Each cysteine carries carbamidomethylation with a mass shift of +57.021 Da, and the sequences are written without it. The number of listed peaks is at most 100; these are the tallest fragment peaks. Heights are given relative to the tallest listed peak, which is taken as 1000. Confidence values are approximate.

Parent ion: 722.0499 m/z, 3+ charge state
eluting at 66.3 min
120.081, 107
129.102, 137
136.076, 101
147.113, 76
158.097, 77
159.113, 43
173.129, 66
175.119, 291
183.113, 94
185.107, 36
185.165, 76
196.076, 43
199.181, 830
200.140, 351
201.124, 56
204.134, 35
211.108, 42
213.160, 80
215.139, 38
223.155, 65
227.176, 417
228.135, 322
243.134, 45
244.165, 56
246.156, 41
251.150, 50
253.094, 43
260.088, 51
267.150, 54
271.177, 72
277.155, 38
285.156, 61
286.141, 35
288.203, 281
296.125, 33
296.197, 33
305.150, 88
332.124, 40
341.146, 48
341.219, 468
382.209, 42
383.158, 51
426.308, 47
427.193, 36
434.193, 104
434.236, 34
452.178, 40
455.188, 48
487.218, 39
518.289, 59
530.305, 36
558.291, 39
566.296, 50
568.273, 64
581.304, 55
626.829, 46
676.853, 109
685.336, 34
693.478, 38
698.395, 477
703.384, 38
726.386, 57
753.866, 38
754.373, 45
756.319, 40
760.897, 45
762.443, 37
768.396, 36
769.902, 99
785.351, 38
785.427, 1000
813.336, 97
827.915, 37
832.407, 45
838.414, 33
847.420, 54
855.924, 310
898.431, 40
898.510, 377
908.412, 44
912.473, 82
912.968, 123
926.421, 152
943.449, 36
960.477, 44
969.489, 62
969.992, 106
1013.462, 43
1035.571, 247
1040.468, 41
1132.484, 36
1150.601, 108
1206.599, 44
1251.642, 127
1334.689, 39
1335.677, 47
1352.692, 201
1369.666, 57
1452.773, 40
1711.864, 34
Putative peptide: LLNLGDSVTTDHISPAGNIAR
Conf.: 0.99
Not ruled out: none in contention
Monoisotopic mass: 2163.1284 Da
Explained intensity: 68%
Bond coverage: 15 of 20
From protein: Cytoplasmic aconitate hydratase (ACO1, P21399)
Position in protein: 668-688
Neutral mass: 2163.128 Da
Residues the ladder does not order: G5-D6, P15-A16, G17-I19
Marked peaks: y8 785.427 | a2 199.181 | y7 698.395 | b3 341.219 | b2 227.176 | y9 898.510 | int(LN-CO) 200.140 | int(LN) 228.135 | y17^2 855.924 | y1 175.119 | y10 1035.571 | y13 1352.692 | y12 1251.642 | y18^2 iso1 912.968 | y13^2 676.853 | y11 1150.601 | y19^2 iso1 969.992 | y15^2 769.902 | int(VT-H2O) 183.113 | y18^2 912.473 | int(VT-CO) 173.129 | int(HI-CO) 223.155 | y19^2 969.489 | int(NLG) 285.156 | y10^2 518.289 | y14^2 726.386 | int(VT) 201.124 | y17-NH3^2 847.420 | int(GDS) 260.088 | int(HI) 251.150 | int(TTDH) 455.188 | y13-NH3 1335.677 | y15-H2O^2 760.897 | y19-H2O^2 960.477 | int(DH) 253.094 | y2 246.156 | y13-H2O 1334.689 | y5 530.305 | y8-NH3 768.396 | int(LGD) 286.141

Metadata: Source organism: Homo sapiens. Sample conditions: clinical group: histologically normal; time: fetal; material: liver; extract: basic reversed-phase peptide fractionation; method: basic reversed-phase fractionation, LTQ Orbitrap Elite; fraction: 01. Fragmentation type: HCD.